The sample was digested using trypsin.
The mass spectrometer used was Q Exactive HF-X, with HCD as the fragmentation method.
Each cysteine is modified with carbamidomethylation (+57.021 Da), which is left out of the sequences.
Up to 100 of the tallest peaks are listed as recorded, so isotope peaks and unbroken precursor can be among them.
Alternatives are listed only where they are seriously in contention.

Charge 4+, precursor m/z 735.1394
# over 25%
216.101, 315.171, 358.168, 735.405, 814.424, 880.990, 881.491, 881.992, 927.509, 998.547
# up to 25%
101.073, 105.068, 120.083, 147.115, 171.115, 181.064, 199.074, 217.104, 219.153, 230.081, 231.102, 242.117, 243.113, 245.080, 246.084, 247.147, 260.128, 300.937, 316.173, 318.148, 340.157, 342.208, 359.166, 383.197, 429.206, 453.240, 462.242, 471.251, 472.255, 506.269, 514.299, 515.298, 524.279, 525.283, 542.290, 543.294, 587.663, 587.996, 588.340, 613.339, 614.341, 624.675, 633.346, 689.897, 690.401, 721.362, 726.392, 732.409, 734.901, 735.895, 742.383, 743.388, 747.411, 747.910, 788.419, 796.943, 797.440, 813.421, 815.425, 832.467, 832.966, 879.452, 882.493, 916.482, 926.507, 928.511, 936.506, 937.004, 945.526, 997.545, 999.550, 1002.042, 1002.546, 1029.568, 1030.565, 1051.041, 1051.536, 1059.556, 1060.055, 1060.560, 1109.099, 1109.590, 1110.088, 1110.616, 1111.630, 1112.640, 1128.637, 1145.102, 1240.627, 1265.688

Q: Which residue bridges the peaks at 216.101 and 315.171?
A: The distance between the peaks is 99.070, which fits the residue mass of valine (V), 99.068.

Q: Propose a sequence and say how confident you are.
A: SQVFSTAVDNQPAVDIHVLQGERPMAK - almost certain

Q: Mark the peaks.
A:
101.073	imm(Q)
120.083	imm(F)
147.115	y1+
171.115	internal AV
199.074	b2-NH3+
216.101	b2+
217.104	b2+ isotope
219.153	internal VF-CO
230.081	internal DN
242.117	internal STA-H2O
243.113	internal NQ
247.147	internal VF
260.128	internal STA
315.171	b3+
316.173	b3+ isotope
383.197	internal PAVD
462.242	b4+
587.663	y16+++
587.996	y16+++ isotope
633.346	y11++
689.897	y12++
690.401	y12++ isotope
721.362	b7+
747.411	y13++
747.910	y13++ isotope
788.419	y7+
796.943	y14++
797.440	y14++ isotope
832.467	y15++
832.966	y15++ isotope
880.990	y16++
881.491	y16++ isotope
881.992	y16++ 2nd isotope
882.493	y16++ 3rd isotope
916.482	y8+
936.506	y17-NH3++
937.004	y17-NH3++ isotope
1002.042	y18++
1002.546	y18++ isotope
1029.568	y9+
1030.565	y9+ isotope
1051.041	y19-NH3++
1051.536	y19-NH3++ isotope
1059.556	y19++
1060.055	y19++ isotope
1060.560	y19++ 2nd isotope
1109.099	y20++
1110.616	y10-H2O+
1128.637	y10+
1265.688	y11+
Probably mixed in: EDLLAIAETEHVK, charge 2, m/z 734.40; its peaks: b2+ 245.080, b3+ 358.168, b4+ 471.251, b5+ 542.290, y5+ 613.339, y6+ 742.383, y7+ 813.421, y8+ 926.507, y9+ 997.545